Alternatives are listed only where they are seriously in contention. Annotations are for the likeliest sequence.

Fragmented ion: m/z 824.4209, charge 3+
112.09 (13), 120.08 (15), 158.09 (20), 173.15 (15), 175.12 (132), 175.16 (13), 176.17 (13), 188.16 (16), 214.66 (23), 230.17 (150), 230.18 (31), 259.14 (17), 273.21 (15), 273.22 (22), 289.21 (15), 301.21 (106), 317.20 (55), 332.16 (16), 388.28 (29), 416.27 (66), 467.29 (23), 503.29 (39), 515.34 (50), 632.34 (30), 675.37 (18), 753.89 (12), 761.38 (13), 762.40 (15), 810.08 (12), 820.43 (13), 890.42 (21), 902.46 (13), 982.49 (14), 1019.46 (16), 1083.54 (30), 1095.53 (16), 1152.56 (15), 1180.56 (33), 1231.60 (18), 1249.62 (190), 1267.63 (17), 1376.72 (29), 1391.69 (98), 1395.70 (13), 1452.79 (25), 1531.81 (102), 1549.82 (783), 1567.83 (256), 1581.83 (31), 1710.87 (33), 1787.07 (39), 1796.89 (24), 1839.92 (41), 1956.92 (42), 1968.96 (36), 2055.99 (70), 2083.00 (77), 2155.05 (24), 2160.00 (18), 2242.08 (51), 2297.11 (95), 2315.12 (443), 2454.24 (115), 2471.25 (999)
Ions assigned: y1 175.12 | y4 503.29 | y5 632.34 | y6 761.38 | y7 890.42 | y8 1019.46 | y9 1376.72 | y13 1796.89 | y14 1956.92 | y15 2055.99 | y16 2155.05 | b1 317.20 | b2 416.27 | b3 515.34 | b4 675.37 | b5 762.40 | b8 1095.53 | b9 1452.79 | b10 1581.83 | b11 1710.87 | b12 1839.92 | b13 1968.96 | b14 2083.00 | y1-NH3 158.09 | y2-NH3 259.14 | a1 289.21 | a2 388.28 | precursor 2471.25 | Imm-R-NH3 112.09 | Imm-F 120.08 | tag ion 230.17
Proposed peptide: (tmt)-SVVC(cam)SGFEK(tmt)EEEENLTR
Conf.: 99%
Could also be: none
Mods: a TMT 6/10/11-plex tag on the N-terminus, carbamidomethylation on C4 and a TMT 6/10/11-plex tag on K9
Elemental formula: C99[13C]8H173N25[15N]2O37S
Monoisotopic mass: 2470.2415 Da
Observed mass: 2470.241 Da

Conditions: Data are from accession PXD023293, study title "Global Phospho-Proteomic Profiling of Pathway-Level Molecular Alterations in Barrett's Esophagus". The specimen is from Homo sapiens. Conditions of this sample: material: esophageal biopsy; multiplexed: Barrett's esophagus, paired adjacent normal and non-Barrett's control biopsies. Digestion was done with trypsin. Instrument used: Q Exactive HF-X. Processing: isotope clusters collapsed and converted to charge 1; other peaks left as measured.